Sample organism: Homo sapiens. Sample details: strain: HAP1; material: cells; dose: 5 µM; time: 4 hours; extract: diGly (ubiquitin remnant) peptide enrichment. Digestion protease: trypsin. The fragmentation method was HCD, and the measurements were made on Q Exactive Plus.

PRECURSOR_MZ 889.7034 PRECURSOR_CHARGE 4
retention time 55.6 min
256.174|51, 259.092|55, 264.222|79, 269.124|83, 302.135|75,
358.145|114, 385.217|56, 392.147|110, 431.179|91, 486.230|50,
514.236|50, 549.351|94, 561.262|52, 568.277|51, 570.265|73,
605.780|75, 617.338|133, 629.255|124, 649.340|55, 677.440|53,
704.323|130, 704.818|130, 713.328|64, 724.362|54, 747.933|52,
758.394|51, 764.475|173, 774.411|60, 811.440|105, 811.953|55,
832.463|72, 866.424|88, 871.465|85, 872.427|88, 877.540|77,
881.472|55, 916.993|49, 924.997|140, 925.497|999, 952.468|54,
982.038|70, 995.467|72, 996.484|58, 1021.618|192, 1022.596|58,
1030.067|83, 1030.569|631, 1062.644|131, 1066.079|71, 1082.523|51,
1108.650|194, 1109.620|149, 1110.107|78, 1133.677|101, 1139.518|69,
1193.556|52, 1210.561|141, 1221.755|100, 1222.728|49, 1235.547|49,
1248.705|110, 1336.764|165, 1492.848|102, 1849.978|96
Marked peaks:
ion	m/z
internal-EE	259.092
y2	264.222
b3	302.135
internal-PME	358.145
b4	431.179
internal-PMEGV	514.236
y5	549.351
b11-H2O++	561.262
internal-PLPME	568.277
b11++	570.265
b12++	605.780
y17+++	617.338
b14-H2O++	704.323
b14-NH3++	704.818
b14++	713.328
y15++	811.440
b8	866.424
y17-NH3++	916.993
y17++	925.497
y18++	982.038
b9	995.467
y9	1021.618
y19++	1030.569
y20++	1066.079
y10	1108.650
b11	1139.518
b12	1210.561
y12	1336.764
y14	1492.848
y17	1849.978
Suggested sequence: TAEEMK[Label:2H(4)]ATESGAQSAPLPMEGVDISPK[Label:2H(4)]QDEGVLK[Label:2H(4)] (0.99)
Mods: a SILAC label on K6, a SILAC label on K27 and a SILAC label on K34 | Chemical formula: C149H235[2H]12N39O56S2 | Explained intensity: 62% | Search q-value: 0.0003 | Protein match: Peptidyl-prolyl cis-trans isomerase FKBP4 (FKBP4, Q02790) | Residues: 2-35 | Taxon: Homo sapiens | Residues whose order the peaks leave open: T1-E3, M5-T8, S10-G11, Q13-S14, P18-M19, G21-V22, D23-I24, P26-D29, E30-V32, L33-K34